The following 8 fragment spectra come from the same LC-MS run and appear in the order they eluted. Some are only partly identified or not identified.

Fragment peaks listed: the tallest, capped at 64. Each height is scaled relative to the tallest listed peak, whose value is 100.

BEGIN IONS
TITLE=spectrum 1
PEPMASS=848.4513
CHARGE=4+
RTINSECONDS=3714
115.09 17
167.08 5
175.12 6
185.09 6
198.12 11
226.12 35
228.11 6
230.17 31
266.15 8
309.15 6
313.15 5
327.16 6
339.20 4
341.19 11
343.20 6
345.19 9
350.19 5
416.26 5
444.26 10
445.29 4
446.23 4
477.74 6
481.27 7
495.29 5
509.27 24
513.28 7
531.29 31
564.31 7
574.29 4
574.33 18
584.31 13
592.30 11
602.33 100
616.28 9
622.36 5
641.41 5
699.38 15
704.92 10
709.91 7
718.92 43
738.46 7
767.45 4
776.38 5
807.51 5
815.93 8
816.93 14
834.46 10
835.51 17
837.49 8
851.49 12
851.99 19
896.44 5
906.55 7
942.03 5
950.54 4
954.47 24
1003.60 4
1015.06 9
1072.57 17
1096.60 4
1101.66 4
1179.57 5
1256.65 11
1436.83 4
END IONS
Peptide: (tmt)-DVSAPPPVSK(tmt)PPAPTQPSPQPQIP(ox)C(cam)PAR
Confidence in the match: very weak, 35%
Measured neutral mass: 3389.776 Da
Peak assignments: 602.33 b4 | 718.92 b10^2 | 226.12 internal QP | 230.17 intact tag | 531.29 b3 | 954.47 y8 | 851.99 b13^2 isotope | 574.33 a4 | 835.51 internal PPPVSK(tmt) | 699.38 b5 | 584.31 b4-H2O | 851.49 b13^2 | 592.30 internal PPAPTQ | 198.12 internal QP-CO | 444.26 b2 | 345.19 b1 | 616.28 y5 | 266.15 internal APP | 738.46 internal PPVSK(tmt) | 709.91 b10-H2O^2 | 513.28 b3-H2O | 564.31 internal PQPQI | 175.12 y1 | 327.16 internal PTQ | 185.09 internal PS | 343.20 y3 | 309.15 internal PTQ-H2O | 477.74 y8^2 | 1179.57 y10 | 167.08 internal PS-H2O | 416.26 a2 | 641.41 internal PVSK(tmt) | 942.03 b15-NH3^2 | 313.15 internal QPS | 1436.83 b10 | 445.29 internal SK(tmt) | 950.54 b15^2 | 339.20 internal PQI | 767.45 b11^2

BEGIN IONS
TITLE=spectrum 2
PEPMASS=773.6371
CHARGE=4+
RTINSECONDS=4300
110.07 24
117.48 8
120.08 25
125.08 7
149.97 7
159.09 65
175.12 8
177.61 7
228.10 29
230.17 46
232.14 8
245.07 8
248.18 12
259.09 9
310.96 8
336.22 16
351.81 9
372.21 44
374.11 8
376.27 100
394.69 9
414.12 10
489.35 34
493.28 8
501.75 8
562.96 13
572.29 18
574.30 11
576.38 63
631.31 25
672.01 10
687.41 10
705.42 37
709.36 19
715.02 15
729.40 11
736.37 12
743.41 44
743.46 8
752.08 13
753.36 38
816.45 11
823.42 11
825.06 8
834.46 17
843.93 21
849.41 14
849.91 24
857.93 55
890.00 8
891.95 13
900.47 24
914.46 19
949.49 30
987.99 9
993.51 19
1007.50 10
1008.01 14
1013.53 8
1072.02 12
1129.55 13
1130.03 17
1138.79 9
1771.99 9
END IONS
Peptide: (tmt)-RLEDQFQN(deam)RAPELWEDEESLK(tmt)
Confidence in the match: weak, 50%
Alternative assignments: (tmt)-RLEDQFQ(deam)NRAPELWEDEESLK(tmt) (very weak, 25%); (tmt)-RLEDQ(deam)FQNRAPELWEDEESLK(tmt) (very weak, 20%)
These differ only in where the modification sits.
Source protein: Receptor-type tyrosine-protein phosphatase N2 (Ptprn2, P80560) | Measured neutral mass: 3090.519 Da
Peak assignments, taking the likeliest candidate: 376.27 y1 | 159.09 immonium W | 576.38 y3 | 857.93 b12^2 | 230.17 intact tag | 372.21 b4^2 | 743.41 b4 | 753.36 b16^3 | 705.42 y4 | 489.35 y2 | 949.49 y6 | 631.31 b8^2 | 120.08 immonium F | 849.91 b12-NH3^2 isotope | 709.36 b9^2 | 914.46 b13^2 | 572.29 b12^3 | 834.46 y5 | 715.02 b15^3 | 1008.01 b14^2 isotope | 849.41 b12-NH3^2 | 1129.55 b16^2 | 736.37 b10-NH3^2 | 1072.02 b15^2 | 816.45 y5-H2O | 687.41 y4-H2O | 672.01 b14^3 | 1007.50 b14^2 | 259.09 internal EE | 374.11 internal EDE | 245.07 internal ED

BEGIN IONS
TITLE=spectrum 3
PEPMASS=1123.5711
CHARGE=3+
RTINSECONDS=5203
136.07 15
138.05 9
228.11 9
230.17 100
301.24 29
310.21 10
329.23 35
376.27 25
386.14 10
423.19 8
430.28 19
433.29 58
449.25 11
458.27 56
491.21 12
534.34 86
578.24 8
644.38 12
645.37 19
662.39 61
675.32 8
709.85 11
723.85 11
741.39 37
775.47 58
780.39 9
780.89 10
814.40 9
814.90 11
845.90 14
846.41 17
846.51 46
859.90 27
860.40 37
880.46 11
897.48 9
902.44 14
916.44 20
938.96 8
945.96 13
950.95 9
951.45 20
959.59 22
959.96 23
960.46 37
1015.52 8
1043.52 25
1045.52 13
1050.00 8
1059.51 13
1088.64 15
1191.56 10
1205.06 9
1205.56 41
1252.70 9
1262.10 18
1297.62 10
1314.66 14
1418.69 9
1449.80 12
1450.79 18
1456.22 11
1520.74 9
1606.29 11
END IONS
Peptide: (tmt)-VEPADRYPQ(deam)C(cam)LC(cam)LSPTYELALQTGK(tmt)
Confidence in the match: moderate, 70%
Alternative assignments: (tmt)-VEPADRYPQC(cam)LC(cam)LSPTYELALQTGK(tmt) picked at isotope +1 (very weak, 20%)
The extra dalton could be deamidation or an isotope peak.
Source protein: ATP-dependent RNA helicase DDX19A (Ddx19a, Q61655) | Measured neutral mass: 3367.691 Da
Peak assignments, taking the likeliest candidate: 230.17 intact tag | 534.34 y3 | 662.39 y4 | 433.29 y2 | 775.47 y5 | 458.27 b2 | 846.51 y6 | 1205.56 b18^2 | 960.46 b14^2 | 741.39 b5 | 860.40 b12^2 | 329.23 b1 | 301.24 a1 | 1043.52 b7-NH3 | 376.27 y1 | 959.59 y7 | 951.45 b14-H2O^2 | 645.37 y4-NH3 | 430.28 a2 | 1450.79 y11 isotope | 1262.10 b19^2 | 136.07 immonium Y | 1088.64 y8 | 1314.66 y20^2 | 1059.51 b16^2 | 491.21 internal PTYE | 1449.80 y11 | 644.38 y4-H2O | 1456.22 y23^2 | 723.85 b10^2 | 880.46 b6-NH3 | 449.25 b6^2 | 1297.62 b20^2 | 780.89 b11^2 isotope | 897.48 b6 | 780.39 b11^2 | 1520.74 y24^2 | 675.32 internal PTYELA

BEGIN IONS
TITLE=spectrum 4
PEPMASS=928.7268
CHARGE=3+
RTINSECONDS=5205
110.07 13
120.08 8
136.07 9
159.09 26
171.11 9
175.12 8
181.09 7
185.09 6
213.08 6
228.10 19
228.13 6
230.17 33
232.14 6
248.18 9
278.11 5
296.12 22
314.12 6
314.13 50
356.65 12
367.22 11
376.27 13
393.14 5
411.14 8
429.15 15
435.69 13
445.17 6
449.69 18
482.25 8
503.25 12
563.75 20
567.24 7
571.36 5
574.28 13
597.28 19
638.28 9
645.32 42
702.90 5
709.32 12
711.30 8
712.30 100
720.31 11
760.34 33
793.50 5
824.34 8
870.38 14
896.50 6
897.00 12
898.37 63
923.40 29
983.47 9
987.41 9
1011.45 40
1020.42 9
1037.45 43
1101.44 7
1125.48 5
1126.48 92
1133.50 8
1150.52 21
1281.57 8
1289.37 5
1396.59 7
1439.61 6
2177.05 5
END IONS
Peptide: (tmt)-HDDDWIDPTDMLNYDAASGTM(ox)R
Confidence in the match: very strong, 99%
Theoretical neutral mass: 2783.2006 Da | Precursor mass error: -15.1 ppm | Source protein: Chloride channel CLIC-like protein 1 (Clcc1, Q99LI2) | Measured neutral mass: 2783.159 Da
Peak assignments: 712.30 b4 | 1126.48 b7 | 898.37 b5 | 314.13 internal DPT | 1037.45 y10-CH4SO | 645.32 y7-CH4SO | 1011.45 b6 | 230.17 intact tag | 760.34 y8-CH4SO | 923.40 y9-CH4SO | 159.09 immonium W | 296.12 internal DPT-H2O | 1150.52 y11-CH4SO | 563.75 b7^2 | 597.28 b3 | 449.69 b5^2 | 429.15 internal DPTD | 870.38 a5 | 574.28 y6-CH4SO | 110.07 immonium H | 356.65 b4^2 | 709.32 y7 | 503.25 y5-CH4SO | 720.31 b10^2 | 367.22 b1 | 983.47 a6 | 136.07 immonium Y | 987.41 y9 | 638.28 y6 | 175.12 y1 | 1281.57 y12-CH4SO | 824.34 y8 | 711.30 b10-H2O^2 | 482.25 b2 | 1396.59 y13-CH4SO | 1101.44 y10 | 567.24 y5 | 445.17 internal PTDM | 1439.61 b10 | 185.09 internal DP-CO | 228.13 internal LN | 213.08 internal DP | 393.14 internal NYD | 278.11 internal NY

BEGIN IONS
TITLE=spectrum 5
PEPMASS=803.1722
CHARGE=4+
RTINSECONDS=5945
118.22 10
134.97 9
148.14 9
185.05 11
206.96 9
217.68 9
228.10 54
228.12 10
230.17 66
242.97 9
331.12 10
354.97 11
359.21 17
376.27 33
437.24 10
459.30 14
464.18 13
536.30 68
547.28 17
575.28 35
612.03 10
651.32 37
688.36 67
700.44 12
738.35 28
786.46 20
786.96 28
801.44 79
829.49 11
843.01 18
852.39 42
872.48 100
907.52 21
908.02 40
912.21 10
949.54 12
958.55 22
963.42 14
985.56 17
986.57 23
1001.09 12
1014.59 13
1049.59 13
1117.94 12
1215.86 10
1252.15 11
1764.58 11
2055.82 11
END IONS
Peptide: (tmt)-ESELLALQTK(tmt)LETLSN(deam)QNSDC(cam)K(tmt)
Confidence in the match: moderate, 70%
Alternative assignments: (tmt)-ESELLALQTK(tmt)LETLSNQNSDC(cam)K(tmt) picked at isotope +1 (very weak, 10%); (tmt)-ESELLALQTK(tmt)LETLSNQ(deam)NSDC(cam)K(tmt) (very weak, 10%)
The extra dalton could be deamidation or an isotope peak.
Source protein: ERC protein 2 (Erc2, Q6PH08) | Measured neutral mass: 3208.660 Da
Peak assignments, taking the likeliest candidate: 872.48 b6 | 801.44 b5 | 536.30 y2 | 688.36 b4 | 230.17 intact tag | 852.39 y5 | 908.02 b12^2 isotope | 651.32 y3 | 575.28 b3 | 376.27 y1 | 786.96 b10^2 isotope | 738.35 y4 | 907.52 b12^2 | 786.46 b10^2 | 843.01 b11^2 | 985.56 b7 | 359.21 b1 | 547.28 a3 | 963.42 y6-NH3 | 459.30 internal TK(tmt) | 1049.59 b15-NH3^2 | 1014.59 b14^2 | 700.44 internal LQTK(tmt) | 949.54 b13-NH3^2 | 331.12 internal SN(deam)Q

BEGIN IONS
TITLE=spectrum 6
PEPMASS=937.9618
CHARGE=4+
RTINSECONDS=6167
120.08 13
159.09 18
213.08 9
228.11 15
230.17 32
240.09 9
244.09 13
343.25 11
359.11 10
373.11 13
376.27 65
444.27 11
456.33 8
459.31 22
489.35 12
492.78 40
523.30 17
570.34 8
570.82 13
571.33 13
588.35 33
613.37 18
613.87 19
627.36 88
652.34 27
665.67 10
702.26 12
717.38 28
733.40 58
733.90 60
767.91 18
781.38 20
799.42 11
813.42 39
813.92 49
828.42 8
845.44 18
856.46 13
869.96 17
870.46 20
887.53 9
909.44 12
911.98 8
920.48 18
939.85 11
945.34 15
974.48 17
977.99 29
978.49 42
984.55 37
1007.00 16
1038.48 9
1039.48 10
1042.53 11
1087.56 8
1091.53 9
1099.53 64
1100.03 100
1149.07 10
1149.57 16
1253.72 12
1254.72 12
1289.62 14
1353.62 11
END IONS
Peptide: (tmt)-IIQERN(deam)GVLPDC(cam)LTDGADVVSDLEQEEM(ox)K(tmt)
Confidence in the match: very strong, 98%
Theoretical neutral mass: 3747.8589 Da | Precursor mass error: -10.9 ppm | Source protein: Cilia- and flagella-associated protein 36 (Cfap36, Q8C6E0) | Measured neutral mass: 3747.818 Da
Peak assignments: 1100.03 b18^2 isotope | 627.36 b9^2 | 376.27 y1 | 1099.53 b18^2 | 733.90 b11^2 isotope | 733.40 b11^2 | 813.92 b12^2 isotope | 978.49 b15^2 isotope | 492.78 b6^2 | 813.42 b12^2 | 984.55 b6 | 588.35 y3-CH4SO | 230.17 intact tag | 977.99 b15^2 | 717.38 y4-CH4SO | 652.34 y3 | 459.31 y2-CH4SO | 870.46 b13^2 isotope | 781.38 y4 | 845.44 y5-CH4SO | 920.48 b14^2 | 523.30 y2 | 869.96 b13^2 | 974.48 y6-CH4SO | 1149.57 b19^2 isotope | 1289.62 y9-CH4SO | 571.33 b8^2 isotope | 570.82 b8^2 | 244.09 internal DGA | 373.11 internal PDC(cam) | 702.26 internal PDC(cam)LTD | 909.44 y5 | 1254.72 b9 isotope | 1253.72 b9 | 343.25 b1 | 1353.62 y9 | 1039.48 y6 isotope | 359.11 internal DGAD | 1149.07 b19^2 | 1038.48 y6 | 213.08 internal PD | 456.33 b2 | 1087.56 y7-CH4SO

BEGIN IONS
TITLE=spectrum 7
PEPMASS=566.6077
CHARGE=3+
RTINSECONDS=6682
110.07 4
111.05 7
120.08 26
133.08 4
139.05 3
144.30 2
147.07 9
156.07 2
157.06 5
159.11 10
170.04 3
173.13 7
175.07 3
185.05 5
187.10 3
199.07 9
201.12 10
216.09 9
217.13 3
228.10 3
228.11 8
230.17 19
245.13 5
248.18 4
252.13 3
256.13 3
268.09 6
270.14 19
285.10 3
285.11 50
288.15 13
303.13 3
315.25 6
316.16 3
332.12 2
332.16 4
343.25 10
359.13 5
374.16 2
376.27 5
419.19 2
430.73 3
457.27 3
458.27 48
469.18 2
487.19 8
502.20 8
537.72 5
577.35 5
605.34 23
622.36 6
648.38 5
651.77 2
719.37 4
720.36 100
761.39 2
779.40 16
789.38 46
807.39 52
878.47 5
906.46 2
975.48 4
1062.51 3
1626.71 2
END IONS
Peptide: (tmt)-IDFDSVSSIMASS(-h2o)Q
Confidence in the match: strong, 85%
Theoretical neutral mass: 1696.8181 Da | Precursor mass error: -9.9 ppm | Source protein: Eukaryotic translation initiation factor 3 subunit K (Eif3k, Q9DBZ5) | Measured neutral mass: 1696.801 Da
Peak assignments: 720.36 b4 | 807.39 b5 | 285.11 y3-H2O | 458.27 b2 | 789.38 b5-H2O | 120.08 immonium F | 605.34 b3 | 230.17 intact tag | 270.14 internal SSI-H2O | 779.40 a5 | 288.15 internal SSI | 201.12 internal SI | 343.25 b1 | 159.11 internal SV-CO | 199.07 y2-NH3 | 216.09 y2 | 147.07 y1 | 487.19 y5-H2O | 173.13 internal SI-CO | 315.25 a1 | 157.06 internal SS(-h2o) | 878.47 a6 | 245.13 internal IM | 577.35 a3 | 359.13 internal MASS(-h2o) | 332.16 internal SIM | 975.48 b7-H2O | 175.07 internal SS | 1062.51 b8-H2O | 187.10 internal SV | 316.16 internal IMA | 217.13 internal IM-CO | 139.05 internal SS(-h2o)-H2O | 303.13 y3 | 419.19 internal SSIM | 906.46 b6 | 374.16 y4

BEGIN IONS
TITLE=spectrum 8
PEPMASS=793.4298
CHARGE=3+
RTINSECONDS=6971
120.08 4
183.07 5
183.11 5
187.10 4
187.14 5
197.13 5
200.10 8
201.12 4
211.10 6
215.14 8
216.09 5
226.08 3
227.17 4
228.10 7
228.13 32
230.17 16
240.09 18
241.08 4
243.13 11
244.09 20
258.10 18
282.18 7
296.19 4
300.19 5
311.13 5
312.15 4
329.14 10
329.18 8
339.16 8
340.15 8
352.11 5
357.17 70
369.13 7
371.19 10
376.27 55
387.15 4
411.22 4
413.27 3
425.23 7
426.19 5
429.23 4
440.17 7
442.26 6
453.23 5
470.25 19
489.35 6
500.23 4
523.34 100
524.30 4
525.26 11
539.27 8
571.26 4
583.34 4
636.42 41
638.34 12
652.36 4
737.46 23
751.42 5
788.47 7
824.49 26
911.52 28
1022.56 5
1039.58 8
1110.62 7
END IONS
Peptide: INEILSVLEQEAQSSTLFK(tmt)
Confidence in the match: very strong, 99%
Theoretical neutral mass: 2377.2943 Da | Precursor mass error: -11.2 ppm | Source protein: Nesprin-1 (Syne1, Q6ZWR6) | Measured neutral mass: 2377.268 Da
Peak assignments: 523.34 y2 | 357.17 b3 | 376.27 y1 | 636.42 y3 | 228.13 b2 | 911.52 y6 | 824.49 y5 | 737.46 y4 | 244.09 internal NE | 470.25 b4 | 240.09 internal EQ-H2O | 258.10 internal EQ | 230.17 intact tag | 243.13 internal EI | 329.14 internal QEA | 371.19 internal LEQ | 1039.58 y7 | 200.10 internal AQ | 340.15 b3-NH3 | 329.18 a3 | 339.16 b3-H2O | 215.14 internal TL | 369.13 internal EQE-H2O | 1110.62 y8 | 282.18 internal LSV-H2O | 211.10 b2-NH3 | 442.26 a4 | 453.23 b4-NH3 | 1022.56 y7-NH3 | 216.09 internal QS | 311.13 internal QEA-H2O | 751.42 b7-H2O | 183.11 internal LS-H2O | 300.19 internal LSV | 187.14 internal TL-CO | 197.13 internal TL-H2O | 187.10 internal SV | 583.34 b5 | 201.12 internal LS | 429.23 internal SVLE | 120.08 immonium F | 652.36 b6-H2O | 387.15 internal EQE | 500.23 internal LEQE | 227.17 internal IL | 226.08 internal NE-H2O | 413.27 internal ILSV

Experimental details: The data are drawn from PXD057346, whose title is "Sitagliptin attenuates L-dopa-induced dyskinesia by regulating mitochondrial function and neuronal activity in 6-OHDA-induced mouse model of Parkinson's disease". Material from Mus musculus was analysed. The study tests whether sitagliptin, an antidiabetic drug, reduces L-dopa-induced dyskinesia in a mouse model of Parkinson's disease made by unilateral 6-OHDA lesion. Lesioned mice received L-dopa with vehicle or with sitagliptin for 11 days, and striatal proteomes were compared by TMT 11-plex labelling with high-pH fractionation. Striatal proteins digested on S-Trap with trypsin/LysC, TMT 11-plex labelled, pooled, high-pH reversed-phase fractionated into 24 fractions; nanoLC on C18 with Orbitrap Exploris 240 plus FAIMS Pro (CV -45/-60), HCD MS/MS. Digestion of the proteins employed trypsin. The peptide ions were fragmented by HCD; the mass spectrometer was Orbitrap Exploris 240.